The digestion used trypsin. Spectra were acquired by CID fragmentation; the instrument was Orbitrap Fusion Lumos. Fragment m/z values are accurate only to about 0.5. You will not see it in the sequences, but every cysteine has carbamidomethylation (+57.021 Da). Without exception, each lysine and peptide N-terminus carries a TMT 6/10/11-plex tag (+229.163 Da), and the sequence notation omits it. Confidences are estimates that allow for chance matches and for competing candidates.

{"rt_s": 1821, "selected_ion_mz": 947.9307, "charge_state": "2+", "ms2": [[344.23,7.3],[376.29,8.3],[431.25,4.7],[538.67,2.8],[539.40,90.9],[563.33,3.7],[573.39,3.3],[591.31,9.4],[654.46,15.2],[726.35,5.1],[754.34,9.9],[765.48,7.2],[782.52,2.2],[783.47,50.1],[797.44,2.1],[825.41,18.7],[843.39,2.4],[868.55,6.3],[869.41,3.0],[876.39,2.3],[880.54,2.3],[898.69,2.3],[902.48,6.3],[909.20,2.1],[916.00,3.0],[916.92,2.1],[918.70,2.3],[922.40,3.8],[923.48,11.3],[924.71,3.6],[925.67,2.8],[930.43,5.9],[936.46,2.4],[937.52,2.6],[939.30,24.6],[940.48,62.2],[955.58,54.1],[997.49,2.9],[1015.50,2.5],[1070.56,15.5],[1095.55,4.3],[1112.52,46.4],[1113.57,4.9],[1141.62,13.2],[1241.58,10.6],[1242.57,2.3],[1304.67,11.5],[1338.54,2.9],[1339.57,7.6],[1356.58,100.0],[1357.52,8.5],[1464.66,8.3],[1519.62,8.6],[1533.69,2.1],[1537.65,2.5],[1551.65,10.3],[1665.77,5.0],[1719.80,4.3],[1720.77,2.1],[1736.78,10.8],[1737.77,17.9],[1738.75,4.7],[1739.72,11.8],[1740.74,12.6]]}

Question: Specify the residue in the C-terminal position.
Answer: K, that is, lysine.

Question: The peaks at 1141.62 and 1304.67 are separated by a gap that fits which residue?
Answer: The gap comes to 163.05. The residue that fits is tyrosine (Y), residue mass 163.06.

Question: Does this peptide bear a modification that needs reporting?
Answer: No, nothing to report.

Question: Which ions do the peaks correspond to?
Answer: y1 (376.29); y2 (539.40); y3 (654.46); y4 (783.47); y5 (898.69); y6 (955.58); y7 (1070.56); y8 (1141.62); y9 (1304.67); y10 (1464.66); y11 (1551.65); b1 (344.23); b2 (431.25); b3 (591.31); b4 (754.34); b5 (825.41); b6 (940.48); b7 (997.49); b8 (1112.52); b9 (1241.58); b10 (1356.58); b11 (1519.62); y4-H2O (765.48); y5-H2O (880.54); y6-H2O (937.52); y11-H2O (1533.69); b3-H2O (573.39); b6-H2O (922.40); b6-NH3 (923.48); b8-NH3 (1095.55); b10-H2O (1338.54); b10-NH3 (1339.57); a3 (563.33); a4 (726.35); a5 (797.44); precursor-H2O^2 (939.30); b8 13C (1113.57); b9 13C (1242.57); b10 13C (1357.52)

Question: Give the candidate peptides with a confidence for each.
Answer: NSCYADGDEDYK
Chance of being right: 99%
Close rivals: none

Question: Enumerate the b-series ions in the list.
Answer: b1, b2, b3, b4, b5, b6, b7, b8, b9, b10 and b11.

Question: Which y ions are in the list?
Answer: y1, y2, y3, y4, y5, y6, y7, y8, y9, y10 and y11.